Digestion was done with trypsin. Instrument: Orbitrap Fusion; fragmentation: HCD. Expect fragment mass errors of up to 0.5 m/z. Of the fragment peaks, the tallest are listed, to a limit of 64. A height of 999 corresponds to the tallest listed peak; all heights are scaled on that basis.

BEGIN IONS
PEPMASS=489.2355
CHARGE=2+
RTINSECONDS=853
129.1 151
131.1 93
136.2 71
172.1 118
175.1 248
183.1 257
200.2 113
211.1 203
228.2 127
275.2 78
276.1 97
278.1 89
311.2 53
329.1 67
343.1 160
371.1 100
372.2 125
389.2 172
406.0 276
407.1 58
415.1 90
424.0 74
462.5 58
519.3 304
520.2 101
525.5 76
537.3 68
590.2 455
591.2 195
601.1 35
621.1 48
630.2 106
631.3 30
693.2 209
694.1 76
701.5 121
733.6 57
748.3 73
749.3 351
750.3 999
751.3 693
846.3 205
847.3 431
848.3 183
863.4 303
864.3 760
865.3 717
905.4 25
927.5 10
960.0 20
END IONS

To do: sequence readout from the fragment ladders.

The precursor has m/z 489.2355 and charge 2+, which gives a neutral mass of 976.456 Da.

y-ion series, C-terminus onward, starting at 19.018 (water plus a proton):
y1 175.1: +156.1 = R
y2 278.1: +103.0 = C
y3 406.0: +127.9 = K/Q
y4 519.3: +113.3 = L/I
y5 590.2: +70.9 = A
y6 693.2: +103.0 = C
y7 750.3: +57.1 = G
y8 864.3: +114.0 = N
Final y -> MH+: 113.2 = L/I

The peptide matched here is INGCAIQCR; its mass is calculated as 976.458 Da. The masses do not tell L from I or K from Q, so that choice is not read from the ladders.

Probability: 99%
Ions assigned: 175.1 y1; 200.2 a2; 211.1 b2-NH3; 228.2 b2; 278.1 y2; 371.1 b4-NH3; 406.0 y3; 407.1 y3 13C; 519.3 y4; 520.2 y4 13C; 590.2 y5; 591.2 y5 13C; 693.2 y6; 694.1 y6 13C; 750.3 y7; 846.3 y8-H2O; 847.3 y8-NH3; 848.3 y8-NH3 13C; 864.3 y8